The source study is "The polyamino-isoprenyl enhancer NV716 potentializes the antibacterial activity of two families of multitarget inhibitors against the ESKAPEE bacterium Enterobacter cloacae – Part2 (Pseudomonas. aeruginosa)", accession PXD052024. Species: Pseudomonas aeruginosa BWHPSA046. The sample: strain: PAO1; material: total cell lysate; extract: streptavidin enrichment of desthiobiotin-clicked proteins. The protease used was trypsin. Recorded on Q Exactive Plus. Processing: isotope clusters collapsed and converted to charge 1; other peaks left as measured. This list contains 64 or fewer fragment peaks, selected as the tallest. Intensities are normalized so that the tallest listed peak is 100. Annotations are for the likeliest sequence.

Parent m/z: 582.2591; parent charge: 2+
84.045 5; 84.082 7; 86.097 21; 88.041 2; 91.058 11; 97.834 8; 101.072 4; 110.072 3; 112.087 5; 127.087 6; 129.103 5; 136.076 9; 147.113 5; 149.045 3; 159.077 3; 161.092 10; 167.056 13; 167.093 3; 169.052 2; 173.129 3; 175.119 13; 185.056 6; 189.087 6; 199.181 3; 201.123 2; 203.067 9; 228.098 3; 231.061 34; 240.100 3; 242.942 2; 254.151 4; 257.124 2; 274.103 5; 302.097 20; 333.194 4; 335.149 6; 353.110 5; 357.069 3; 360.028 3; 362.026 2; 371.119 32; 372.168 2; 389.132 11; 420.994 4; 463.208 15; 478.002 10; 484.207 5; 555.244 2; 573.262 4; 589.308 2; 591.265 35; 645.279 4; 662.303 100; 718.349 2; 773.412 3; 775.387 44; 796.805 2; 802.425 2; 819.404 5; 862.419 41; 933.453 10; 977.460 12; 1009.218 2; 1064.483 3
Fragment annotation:
- 175.119: y1+
- 335.149: y2+
- 463.208: y3+
- 591.265: y4+
- 662.303: y5+
- 775.387: y6+
- 862.419: y7+
- 933.453: y8+
- 231.061: b2+
- 302.097: b3+
- 389.132: b4+
- 645.279: y5-NH3+
- 371.119: b4-H2O+
- 484.207: b5-H2O+
- 555.244: b6-H2O+
- 88.041: a1+
- 203.067: a2+
- 274.103: a3+
- 159.077: int(AS)
- 173.129: int(SL-CO)
- 201.123: int(SL)
- 257.124: int(QQ)
- 84.045: imm Q-NH3
- 86.097: imm L/I
- 101.072: imm Q
- 112.087: imm R-NH3
Likeliest peptide: DDASLAQQC[Carbamidomethyl]R - confident
Modified residues: carbamidomethylation on C9; Calculated mass: 1162.5037 Da; Mass error: -0.0 ppm; Explained intensity: 70%; Organism: Pseudomonas aeruginosa; Observed mass: 1162.504 Da; Order taken from the database: none